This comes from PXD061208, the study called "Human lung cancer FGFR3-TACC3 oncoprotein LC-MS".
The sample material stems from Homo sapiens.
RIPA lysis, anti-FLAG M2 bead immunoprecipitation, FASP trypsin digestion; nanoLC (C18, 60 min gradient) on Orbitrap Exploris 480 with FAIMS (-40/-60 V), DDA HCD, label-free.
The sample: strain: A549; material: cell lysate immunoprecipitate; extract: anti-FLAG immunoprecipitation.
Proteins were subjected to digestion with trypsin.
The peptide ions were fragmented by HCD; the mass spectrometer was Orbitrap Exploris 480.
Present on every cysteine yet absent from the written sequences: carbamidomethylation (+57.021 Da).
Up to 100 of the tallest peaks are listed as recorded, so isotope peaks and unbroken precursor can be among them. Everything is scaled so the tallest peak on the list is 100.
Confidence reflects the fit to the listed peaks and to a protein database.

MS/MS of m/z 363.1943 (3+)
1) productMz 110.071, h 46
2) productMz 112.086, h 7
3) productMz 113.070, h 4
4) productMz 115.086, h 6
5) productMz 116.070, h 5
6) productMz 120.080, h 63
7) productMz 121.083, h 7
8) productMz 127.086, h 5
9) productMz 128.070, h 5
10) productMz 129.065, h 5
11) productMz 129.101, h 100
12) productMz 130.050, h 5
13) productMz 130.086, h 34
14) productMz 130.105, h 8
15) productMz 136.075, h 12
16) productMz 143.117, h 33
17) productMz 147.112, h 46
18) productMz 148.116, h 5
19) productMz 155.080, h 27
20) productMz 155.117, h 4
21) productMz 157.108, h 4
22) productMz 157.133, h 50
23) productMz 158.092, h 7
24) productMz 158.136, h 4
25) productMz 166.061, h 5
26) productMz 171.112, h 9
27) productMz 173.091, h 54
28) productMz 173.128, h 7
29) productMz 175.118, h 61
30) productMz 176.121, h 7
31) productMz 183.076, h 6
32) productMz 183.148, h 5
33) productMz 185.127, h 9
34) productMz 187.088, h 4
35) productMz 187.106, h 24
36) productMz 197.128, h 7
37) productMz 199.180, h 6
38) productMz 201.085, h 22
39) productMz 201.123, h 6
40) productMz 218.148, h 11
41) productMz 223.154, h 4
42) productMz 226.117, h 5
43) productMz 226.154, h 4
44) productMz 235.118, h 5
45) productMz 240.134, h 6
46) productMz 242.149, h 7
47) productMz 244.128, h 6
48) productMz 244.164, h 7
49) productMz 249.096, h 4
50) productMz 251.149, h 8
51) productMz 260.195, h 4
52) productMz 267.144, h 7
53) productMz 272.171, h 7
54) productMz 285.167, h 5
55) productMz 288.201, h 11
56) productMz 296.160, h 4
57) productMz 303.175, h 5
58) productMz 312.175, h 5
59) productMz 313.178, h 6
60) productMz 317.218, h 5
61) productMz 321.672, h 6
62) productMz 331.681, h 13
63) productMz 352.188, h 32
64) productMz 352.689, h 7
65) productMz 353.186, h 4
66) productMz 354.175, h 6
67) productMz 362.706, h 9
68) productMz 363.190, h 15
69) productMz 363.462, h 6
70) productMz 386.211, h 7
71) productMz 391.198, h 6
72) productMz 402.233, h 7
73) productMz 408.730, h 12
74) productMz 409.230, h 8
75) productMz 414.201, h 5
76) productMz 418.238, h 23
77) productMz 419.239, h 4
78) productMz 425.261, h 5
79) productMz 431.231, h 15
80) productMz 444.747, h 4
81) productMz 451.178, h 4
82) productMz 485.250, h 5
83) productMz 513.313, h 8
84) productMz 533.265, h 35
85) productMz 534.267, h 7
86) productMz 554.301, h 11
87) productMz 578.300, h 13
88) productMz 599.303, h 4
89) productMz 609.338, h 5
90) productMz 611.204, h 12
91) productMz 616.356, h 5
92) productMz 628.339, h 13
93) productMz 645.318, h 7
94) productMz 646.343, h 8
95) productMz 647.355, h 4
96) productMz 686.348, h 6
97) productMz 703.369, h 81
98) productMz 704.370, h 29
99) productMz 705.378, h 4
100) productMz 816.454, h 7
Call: AEAIGIDKDR
Reliability: firm, 99%
Modifications: none | Cleavages seen: 7 of 9 | Protein: Fibroblast growth factor receptor 3 (FGFR3, P22607) | Species: Homo sapiens | Measured neutral mass: 1086.561 Da | Termini: one end was not made by the enzyme | Order not shown by the fragments: A1-E2, K8-D9
Peak annotations:
* 175.118 = y1+
* 418.238 = y3+
* 533.265 = y4+
* 646.343 = y5+
* 703.369 = y6+
* 352.188 = y6++
* 816.454 = y7+
* 408.730 = y7++
* 201.085 = b2+
* 157.108 = y1-H2O+
* 158.092 = y1-NH3+
* 628.339 = y5-H2O+
* 686.348 = y6-NH3+
* 183.076 = b2-H2O+
* 173.091 = a2+
* 244.128 = a3+
* 242.149 = AIG internal
* 112.086 = imm R-NH3
* 176.121 = y1+ M+1
* 352.689 = y6++ M+1
* 409.230 = y7++ M+1
* 419.239 = y3+ M+1
* 534.267 = y4+ M+1
* 704.370 = y6+ M+1
* 705.378 = y6+ M+2